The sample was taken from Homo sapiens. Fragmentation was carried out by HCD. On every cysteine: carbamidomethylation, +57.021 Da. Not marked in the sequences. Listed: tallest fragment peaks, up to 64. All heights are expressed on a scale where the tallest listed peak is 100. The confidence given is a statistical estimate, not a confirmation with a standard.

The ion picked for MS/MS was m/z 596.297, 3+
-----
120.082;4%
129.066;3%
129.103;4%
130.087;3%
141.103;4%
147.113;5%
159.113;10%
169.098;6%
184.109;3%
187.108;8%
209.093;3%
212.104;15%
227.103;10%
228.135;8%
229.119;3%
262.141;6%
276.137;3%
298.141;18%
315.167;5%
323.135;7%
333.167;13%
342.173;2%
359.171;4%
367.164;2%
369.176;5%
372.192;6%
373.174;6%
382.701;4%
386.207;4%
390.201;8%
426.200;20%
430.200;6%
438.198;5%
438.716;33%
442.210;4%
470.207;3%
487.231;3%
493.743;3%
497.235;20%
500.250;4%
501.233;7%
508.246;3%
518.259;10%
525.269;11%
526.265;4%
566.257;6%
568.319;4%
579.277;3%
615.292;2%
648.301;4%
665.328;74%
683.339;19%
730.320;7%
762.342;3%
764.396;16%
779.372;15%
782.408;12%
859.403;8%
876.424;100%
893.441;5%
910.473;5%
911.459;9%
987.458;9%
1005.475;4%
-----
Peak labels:
- 876.424: y(7)
- 665.328: y(5)
- 438.716: y(7)^2+
- 497.235: b(5)
- 426.200: int PEAQ
- 683.339: b(7)
- 298.141: b(3)
- 764.396: b(8)-18
- 212.104: int PN
- 779.372: y(6)
- 333.167: y(5)^2+
- 782.408: b(8)
- 525.269: int PEAQV
- 518.259: y(4)
- 159.113: int VS-28
- 227.103: int PE
- 987.458: y(8)-17
- 228.135: int QV
- 187.108: int VS
- 390.201: y(3)
- 859.403: y(7)-17
- 730.320: int PNFQQD
- 501.233: y(4)-17
- 262.141: y(2)
- 373.174: y(3)-17
- 169.098: b(2)
- 430.200: y(7)-17^2+
- 372.192: y(3)-18
- 369.176: b(4)
- 893.441: b(9)-17
- 147.113: y(1)
- 910.473: b(9)
- 315.167: int QVS
- 120.082: immonium F
- 129.103: y(1)-18
- 386.207: int AQVS
- 359.171: int PNF
- 141.103: a(2)
- 648.301: y(5)-17
- 500.250: y(4)-18
- 209.093: int PE-18
- 487.231: int QPNF
- 130.087: y(1)-17
- 493.743: y(8)-18^2+
- 762.342: y(6)-17
- 579.277: b(6)-17
- 184.109: int PN-28
- 276.137: int FQ
- 615.292: int PNFQQ
Assignment: APEAQVSVQPNFQQDK as its M+1 isotope (confidence 60%); alternatively APEAQVSVQ(+0.98)PNFQQDK (confidence 30%)
From protein: Prostaglandin-H2 D-isomerase (PTGDS, P41222) | Taxon: Homo sapiens | Measured neutral mass: 1785.869 Da (M+1 peak)